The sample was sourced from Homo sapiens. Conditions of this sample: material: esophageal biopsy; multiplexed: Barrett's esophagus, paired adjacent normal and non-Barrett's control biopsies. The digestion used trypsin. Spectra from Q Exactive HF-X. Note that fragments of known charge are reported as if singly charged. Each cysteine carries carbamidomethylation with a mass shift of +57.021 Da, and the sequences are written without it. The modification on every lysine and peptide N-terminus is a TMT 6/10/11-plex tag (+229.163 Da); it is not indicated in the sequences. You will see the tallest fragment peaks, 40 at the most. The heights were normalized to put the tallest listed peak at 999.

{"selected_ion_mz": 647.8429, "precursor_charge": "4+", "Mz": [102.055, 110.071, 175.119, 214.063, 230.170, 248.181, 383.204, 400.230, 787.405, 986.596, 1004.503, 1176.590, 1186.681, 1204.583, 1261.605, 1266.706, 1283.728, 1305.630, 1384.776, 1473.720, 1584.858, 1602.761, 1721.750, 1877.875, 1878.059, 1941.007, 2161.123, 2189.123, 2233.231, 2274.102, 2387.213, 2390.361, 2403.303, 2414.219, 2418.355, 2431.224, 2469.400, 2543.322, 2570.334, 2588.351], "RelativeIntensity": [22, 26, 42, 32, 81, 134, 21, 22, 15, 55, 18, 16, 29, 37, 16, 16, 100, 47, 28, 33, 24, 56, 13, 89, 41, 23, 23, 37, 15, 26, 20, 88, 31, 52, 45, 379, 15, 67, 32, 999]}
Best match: SLCREEAETPAEATGKPQR, probable, 90%
Molecular formula: C102[13C]8H184N30[15N]2O37S
Calculated mass: 2587.3430 Da
Precursor mass error: -0.2 ppm
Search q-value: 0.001
Protein match: Protein KRI1 homolog (KRI1, Q8N9T8)
Location: 589-607
Species: Homo sapiens
Measured neutral mass: 2587.342 Da
Residues whose order the peaks leave open: S1-E6, A7-E8, A13-K16, P17-Q18
Peaks accounted for: 175.119 = y1, 400.230 = y3, 986.596 = y7, 1186.681 = y9, 1283.728 = y10, 1384.776 = y11, 1584.858 = y13, 1004.503 = b6, 1204.583 = b8, 1305.630 = b9, 1473.720 = b11, 1602.761 = b12, 2189.123 = b16, 2414.219 = b18, 383.204 = y3-NH3, 1266.706 = y10-NH3, 1176.590 = a8, 2161.123 = a16, 2588.351 = prec, 102.055 = immonium E, 230.170 = tag ion